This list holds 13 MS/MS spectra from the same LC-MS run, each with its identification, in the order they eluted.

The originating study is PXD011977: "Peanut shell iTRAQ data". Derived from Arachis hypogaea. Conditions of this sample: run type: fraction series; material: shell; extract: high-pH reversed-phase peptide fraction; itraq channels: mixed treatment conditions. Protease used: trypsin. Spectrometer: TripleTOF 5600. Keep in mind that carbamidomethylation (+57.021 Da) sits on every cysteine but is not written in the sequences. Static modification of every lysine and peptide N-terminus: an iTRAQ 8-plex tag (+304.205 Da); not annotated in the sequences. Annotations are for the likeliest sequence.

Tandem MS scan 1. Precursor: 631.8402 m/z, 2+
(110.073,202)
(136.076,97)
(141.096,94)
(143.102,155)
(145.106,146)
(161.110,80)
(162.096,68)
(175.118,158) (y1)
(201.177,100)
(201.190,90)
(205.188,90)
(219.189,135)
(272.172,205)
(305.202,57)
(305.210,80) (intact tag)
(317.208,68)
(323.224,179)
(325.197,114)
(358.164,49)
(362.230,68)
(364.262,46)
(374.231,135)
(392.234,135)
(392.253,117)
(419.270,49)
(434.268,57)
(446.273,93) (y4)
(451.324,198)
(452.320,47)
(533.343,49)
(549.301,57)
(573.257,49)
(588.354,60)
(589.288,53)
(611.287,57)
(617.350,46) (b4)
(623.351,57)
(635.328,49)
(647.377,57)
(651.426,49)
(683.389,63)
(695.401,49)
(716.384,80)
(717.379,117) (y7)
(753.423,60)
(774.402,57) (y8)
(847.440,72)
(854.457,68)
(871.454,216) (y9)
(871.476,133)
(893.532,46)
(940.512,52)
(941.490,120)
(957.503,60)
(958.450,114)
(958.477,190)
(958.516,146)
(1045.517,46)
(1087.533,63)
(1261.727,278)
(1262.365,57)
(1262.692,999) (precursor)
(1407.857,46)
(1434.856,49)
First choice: SPGAAEASIR, 0.90
Modified residues: only the fixed ones
Calculated mass: 1261.6933 Da
Precursor error: -21.7 ppm

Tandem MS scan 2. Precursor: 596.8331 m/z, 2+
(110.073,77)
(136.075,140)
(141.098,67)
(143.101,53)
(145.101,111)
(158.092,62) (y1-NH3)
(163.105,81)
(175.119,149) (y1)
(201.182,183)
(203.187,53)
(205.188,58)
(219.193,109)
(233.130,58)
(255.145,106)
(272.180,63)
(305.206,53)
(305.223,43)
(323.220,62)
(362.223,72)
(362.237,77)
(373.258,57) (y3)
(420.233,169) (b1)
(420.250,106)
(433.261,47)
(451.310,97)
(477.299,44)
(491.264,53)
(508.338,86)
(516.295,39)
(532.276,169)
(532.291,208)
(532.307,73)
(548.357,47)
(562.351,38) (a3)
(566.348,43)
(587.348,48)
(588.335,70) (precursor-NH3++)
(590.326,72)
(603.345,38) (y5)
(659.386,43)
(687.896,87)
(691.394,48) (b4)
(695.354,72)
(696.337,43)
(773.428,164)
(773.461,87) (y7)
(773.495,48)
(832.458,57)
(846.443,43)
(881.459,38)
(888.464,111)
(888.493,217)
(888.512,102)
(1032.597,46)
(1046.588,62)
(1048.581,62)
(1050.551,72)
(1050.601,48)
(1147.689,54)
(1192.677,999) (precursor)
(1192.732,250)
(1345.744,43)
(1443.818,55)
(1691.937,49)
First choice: DAVTEVVR, 0.90
Modified residues: only the fixed ones
Calculated mass: 1191.6766 Da
Precursor error: -20.9 ppm

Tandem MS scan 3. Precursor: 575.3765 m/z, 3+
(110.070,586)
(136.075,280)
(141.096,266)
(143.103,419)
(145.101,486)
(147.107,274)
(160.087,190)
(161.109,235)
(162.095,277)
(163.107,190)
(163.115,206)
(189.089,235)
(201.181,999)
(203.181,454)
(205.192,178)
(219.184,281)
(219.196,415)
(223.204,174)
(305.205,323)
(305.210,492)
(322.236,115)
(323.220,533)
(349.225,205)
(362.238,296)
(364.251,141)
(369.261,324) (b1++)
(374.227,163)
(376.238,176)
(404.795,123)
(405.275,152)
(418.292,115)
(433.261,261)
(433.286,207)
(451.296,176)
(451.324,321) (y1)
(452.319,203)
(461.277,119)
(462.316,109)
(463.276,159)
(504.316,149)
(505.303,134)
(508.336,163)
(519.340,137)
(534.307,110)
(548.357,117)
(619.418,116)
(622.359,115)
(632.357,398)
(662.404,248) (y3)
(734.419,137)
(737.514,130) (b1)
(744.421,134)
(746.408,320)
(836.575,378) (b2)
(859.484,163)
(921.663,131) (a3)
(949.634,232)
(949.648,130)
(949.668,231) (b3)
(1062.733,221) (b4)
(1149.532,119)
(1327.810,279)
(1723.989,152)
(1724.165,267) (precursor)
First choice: KVIIPNK, 0.90
Modified residues: only the fixed ones
Calculated mass: 1723.1488 Da
Precursor error: -23.8 ppm

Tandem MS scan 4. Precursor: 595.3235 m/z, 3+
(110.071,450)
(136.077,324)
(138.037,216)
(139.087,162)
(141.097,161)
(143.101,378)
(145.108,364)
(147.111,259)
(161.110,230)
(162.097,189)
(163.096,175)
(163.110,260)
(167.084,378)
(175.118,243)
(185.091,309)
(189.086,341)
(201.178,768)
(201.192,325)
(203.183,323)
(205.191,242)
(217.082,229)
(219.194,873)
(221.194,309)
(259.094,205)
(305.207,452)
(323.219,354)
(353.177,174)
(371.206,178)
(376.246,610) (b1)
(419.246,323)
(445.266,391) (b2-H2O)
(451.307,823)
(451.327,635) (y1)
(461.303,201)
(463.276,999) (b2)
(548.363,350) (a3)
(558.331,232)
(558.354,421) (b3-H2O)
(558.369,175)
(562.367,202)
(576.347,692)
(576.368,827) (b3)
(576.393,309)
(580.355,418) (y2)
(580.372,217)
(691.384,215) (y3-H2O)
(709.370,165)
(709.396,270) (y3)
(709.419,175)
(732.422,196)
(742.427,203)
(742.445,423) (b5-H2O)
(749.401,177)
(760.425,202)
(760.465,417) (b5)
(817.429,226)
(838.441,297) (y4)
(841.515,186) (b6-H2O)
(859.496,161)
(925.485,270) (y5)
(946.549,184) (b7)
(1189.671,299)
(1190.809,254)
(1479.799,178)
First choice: ASLPSVSEEEK, 0.99
Modified residues: only the fixed ones
Calculated mass: 1782.9825 Da
Precursor error: -18.9 ppm
Protein match: NADH:ubiquinone reductase (non-electrogenic) (Ahy_A02g005816, A0A445E8H6)
Protein's organism: Arachis hypogaea

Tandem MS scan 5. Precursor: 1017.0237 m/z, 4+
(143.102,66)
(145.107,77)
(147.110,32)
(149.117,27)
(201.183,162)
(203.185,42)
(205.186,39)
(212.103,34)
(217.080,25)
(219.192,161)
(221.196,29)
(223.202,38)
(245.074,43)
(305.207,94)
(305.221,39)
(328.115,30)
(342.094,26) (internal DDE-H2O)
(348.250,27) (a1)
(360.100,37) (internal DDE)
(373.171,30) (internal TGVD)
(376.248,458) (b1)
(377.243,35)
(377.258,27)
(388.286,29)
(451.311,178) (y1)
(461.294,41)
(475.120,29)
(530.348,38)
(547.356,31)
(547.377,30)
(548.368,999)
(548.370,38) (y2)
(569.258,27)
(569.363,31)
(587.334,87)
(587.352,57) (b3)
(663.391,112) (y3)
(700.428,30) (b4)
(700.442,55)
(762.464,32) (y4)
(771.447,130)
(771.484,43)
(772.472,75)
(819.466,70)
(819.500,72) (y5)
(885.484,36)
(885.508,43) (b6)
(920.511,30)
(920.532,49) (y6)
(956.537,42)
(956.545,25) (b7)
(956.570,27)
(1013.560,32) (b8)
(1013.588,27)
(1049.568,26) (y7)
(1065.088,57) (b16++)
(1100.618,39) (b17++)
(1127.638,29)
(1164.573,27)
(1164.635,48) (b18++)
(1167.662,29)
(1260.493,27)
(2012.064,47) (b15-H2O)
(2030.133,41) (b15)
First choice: APNLANAGPKPESSSVAQDDEDVDETGVDPK, 0.99
Modified residues: only the fixed ones
Calculated mass: 4064.0590 Da
Precursor error: +1.6 ppm

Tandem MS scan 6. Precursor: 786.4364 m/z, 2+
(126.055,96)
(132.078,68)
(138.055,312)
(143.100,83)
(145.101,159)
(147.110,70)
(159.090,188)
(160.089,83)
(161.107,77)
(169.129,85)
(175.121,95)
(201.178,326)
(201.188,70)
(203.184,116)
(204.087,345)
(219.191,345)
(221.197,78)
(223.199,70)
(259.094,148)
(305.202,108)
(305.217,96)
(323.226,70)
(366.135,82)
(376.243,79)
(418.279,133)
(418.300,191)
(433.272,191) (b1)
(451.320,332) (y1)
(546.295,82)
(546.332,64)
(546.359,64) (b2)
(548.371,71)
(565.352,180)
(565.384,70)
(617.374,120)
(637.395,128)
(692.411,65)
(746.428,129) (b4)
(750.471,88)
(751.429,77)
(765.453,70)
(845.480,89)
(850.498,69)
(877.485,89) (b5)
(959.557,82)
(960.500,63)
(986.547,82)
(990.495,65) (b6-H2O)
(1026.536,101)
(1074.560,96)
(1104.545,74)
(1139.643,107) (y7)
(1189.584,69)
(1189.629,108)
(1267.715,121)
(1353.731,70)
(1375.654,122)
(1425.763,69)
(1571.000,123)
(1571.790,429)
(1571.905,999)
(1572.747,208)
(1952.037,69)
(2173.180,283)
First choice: QLAEMMIK, 0.90
Modified residues: only the fixed ones
Calculated mass: 1570.9036 Da
Precursor error: -28.9 ppm
Protein match: UDP-glucuronate decarboxylase (Ahy_A03g016988, A0A445E4X9)
Protein's organism: Arachis hypogaea

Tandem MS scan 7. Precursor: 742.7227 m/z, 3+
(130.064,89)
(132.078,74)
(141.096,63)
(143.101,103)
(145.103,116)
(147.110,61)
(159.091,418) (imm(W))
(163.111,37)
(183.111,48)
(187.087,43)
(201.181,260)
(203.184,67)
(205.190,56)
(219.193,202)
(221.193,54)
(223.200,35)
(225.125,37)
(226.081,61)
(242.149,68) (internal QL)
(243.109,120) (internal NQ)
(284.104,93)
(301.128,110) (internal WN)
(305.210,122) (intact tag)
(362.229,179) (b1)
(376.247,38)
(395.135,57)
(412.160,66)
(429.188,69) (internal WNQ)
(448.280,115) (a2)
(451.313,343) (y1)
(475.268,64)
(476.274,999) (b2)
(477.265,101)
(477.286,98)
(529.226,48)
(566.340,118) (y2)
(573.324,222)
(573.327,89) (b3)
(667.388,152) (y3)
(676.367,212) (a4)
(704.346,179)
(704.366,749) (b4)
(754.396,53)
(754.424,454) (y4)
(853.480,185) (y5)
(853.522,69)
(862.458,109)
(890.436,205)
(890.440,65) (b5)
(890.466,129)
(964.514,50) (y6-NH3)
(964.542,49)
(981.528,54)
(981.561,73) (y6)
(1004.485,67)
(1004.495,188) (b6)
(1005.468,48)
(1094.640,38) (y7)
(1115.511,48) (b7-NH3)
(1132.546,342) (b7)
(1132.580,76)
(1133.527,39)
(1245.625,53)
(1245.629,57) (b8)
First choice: GNPMWNQLQVSTDK, 0.99
Modified residues: only the fixed ones
Calculated mass: 2225.1724 Da
Precursor error: -11.7 ppm

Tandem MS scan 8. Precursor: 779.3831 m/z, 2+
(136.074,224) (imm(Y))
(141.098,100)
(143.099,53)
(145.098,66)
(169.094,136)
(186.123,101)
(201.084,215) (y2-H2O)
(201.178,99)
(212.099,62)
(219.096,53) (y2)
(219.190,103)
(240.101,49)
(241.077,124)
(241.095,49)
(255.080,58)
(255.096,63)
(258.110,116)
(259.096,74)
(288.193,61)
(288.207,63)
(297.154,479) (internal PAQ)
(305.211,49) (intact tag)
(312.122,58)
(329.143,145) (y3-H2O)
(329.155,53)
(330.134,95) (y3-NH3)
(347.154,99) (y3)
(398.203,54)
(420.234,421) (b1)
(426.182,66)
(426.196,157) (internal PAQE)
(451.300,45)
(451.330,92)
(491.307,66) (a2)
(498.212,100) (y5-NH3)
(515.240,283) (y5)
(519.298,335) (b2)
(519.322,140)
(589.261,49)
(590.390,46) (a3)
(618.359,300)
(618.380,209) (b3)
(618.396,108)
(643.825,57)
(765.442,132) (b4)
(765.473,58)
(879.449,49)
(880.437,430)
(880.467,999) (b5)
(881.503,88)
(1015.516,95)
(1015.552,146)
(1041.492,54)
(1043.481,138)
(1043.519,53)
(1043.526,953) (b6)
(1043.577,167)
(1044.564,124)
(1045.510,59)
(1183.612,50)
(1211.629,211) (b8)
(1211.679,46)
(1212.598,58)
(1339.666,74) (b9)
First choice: DVVFDYPAQEA, 0.99
Modified residues: only the fixed ones
Calculated mass: 1556.7665 Da
Precursor error: -9.6 ppm

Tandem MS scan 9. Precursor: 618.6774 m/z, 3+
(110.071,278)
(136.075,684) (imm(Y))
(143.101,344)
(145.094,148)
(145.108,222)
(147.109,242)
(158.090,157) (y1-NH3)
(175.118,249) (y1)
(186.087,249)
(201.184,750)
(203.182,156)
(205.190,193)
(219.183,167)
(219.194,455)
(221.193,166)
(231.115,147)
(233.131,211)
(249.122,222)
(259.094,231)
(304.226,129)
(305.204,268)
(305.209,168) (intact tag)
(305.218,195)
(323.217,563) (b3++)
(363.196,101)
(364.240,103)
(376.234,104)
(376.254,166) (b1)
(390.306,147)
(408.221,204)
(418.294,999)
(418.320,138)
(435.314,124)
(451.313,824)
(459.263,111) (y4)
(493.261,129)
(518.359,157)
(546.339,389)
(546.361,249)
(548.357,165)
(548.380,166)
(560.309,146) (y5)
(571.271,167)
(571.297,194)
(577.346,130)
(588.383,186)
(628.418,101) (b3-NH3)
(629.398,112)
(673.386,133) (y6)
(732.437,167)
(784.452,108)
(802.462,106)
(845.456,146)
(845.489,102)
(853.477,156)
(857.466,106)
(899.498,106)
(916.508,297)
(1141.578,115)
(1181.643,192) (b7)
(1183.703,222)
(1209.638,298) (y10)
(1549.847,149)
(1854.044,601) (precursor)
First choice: ALRPYFELTNAVR, 0.99
Modified residues: only the fixed ones
Calculated mass: 1853.0466 Da
Precursor error: -19.5 ppm

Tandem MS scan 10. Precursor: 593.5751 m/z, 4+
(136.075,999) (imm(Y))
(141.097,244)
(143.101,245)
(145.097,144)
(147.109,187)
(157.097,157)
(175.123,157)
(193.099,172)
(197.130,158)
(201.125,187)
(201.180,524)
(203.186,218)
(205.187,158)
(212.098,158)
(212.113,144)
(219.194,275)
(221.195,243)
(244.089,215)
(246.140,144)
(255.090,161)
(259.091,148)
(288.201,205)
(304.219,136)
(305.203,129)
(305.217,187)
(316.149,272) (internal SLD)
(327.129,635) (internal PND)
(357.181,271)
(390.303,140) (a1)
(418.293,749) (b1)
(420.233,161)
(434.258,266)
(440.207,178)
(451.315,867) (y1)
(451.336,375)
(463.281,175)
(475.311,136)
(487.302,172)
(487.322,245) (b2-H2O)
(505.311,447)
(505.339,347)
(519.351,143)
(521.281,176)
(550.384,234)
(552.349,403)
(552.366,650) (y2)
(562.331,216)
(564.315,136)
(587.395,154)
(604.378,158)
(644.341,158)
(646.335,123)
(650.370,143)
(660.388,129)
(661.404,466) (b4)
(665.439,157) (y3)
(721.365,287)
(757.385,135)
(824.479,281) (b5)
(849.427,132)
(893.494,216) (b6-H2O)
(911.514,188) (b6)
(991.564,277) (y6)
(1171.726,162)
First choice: LSVGYSLDQIPNDITK, 0.90
Modified residues: only the fixed ones
Calculated mass: 2370.3256 Da
Precursor error: -22.9 ppm

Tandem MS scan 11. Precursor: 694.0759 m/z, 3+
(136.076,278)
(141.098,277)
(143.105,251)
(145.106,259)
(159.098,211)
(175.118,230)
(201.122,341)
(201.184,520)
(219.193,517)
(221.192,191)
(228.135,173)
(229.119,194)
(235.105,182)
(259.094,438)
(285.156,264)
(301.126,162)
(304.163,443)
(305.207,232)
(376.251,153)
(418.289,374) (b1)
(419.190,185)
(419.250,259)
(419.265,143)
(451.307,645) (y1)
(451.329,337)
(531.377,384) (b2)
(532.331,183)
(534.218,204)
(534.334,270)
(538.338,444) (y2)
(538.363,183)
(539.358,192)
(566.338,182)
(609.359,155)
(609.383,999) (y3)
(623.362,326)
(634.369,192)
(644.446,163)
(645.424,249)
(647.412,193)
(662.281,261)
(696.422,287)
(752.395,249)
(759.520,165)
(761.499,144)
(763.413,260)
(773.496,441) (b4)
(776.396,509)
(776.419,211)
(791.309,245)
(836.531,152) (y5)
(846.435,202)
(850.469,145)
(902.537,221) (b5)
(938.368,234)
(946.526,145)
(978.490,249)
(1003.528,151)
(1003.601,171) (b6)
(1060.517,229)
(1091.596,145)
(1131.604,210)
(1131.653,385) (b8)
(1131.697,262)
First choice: LLLEETAGLNIASK, 0.99
Modified residues: only the fixed ones
Calculated mass: 2079.2401 Da
Precursor error: -16.4 ppm
Protein match: Valine--tRNA ligase, mitochondrial (Ahy_B10g106075, A0A444X9R0)
Protein's organism: Arachis hypogaea

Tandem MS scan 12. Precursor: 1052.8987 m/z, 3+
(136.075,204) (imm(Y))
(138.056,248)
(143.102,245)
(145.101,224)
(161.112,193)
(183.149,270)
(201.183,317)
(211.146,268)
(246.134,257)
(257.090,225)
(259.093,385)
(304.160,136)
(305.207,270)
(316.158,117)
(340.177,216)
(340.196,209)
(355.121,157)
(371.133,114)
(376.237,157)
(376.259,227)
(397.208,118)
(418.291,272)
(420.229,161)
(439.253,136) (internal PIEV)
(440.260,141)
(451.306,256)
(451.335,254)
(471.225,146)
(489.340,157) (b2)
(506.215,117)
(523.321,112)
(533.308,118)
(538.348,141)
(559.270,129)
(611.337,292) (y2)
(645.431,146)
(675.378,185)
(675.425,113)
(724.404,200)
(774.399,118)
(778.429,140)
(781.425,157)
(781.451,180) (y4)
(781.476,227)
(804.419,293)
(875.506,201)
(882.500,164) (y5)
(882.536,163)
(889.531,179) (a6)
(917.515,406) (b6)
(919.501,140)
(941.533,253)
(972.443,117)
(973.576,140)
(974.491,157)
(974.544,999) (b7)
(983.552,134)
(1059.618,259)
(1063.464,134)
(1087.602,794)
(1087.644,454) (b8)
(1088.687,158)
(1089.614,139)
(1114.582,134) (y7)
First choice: ALGEELGIPIEVYGPEATMTGICK, 0.85
Modified residues: only the fixed ones
Calculated mass: 3155.6708 Da
Precursor error: +1.1 ppm

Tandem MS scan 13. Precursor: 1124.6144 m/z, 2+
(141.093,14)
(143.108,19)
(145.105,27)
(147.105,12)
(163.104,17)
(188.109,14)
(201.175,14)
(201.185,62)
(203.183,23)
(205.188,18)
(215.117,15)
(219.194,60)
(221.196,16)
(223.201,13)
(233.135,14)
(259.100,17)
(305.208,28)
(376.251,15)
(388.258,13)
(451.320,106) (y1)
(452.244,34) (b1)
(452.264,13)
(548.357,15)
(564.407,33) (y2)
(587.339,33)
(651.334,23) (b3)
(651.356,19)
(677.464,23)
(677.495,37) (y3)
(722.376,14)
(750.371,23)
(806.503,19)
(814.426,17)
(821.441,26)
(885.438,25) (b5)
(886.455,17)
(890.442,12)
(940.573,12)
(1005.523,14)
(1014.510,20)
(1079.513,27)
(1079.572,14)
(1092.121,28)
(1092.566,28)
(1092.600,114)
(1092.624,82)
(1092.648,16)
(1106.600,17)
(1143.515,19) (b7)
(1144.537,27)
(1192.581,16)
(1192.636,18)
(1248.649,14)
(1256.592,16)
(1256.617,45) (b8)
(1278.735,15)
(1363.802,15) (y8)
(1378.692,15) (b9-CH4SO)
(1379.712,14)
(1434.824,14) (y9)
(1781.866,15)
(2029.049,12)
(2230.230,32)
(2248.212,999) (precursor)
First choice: M(+15.99)AQYAEELWELLK, 0.90
Modified residues: oxidation on M1
Calculated mass: 2247.2071 Da
Precursor error: +3.2 ppm
Protein match: Ferredoxin--NADP reductase, chloroplastic (Ahy_Scaffold1g107112, A0A444WUG6)
Protein's organism: Arachis hypogaea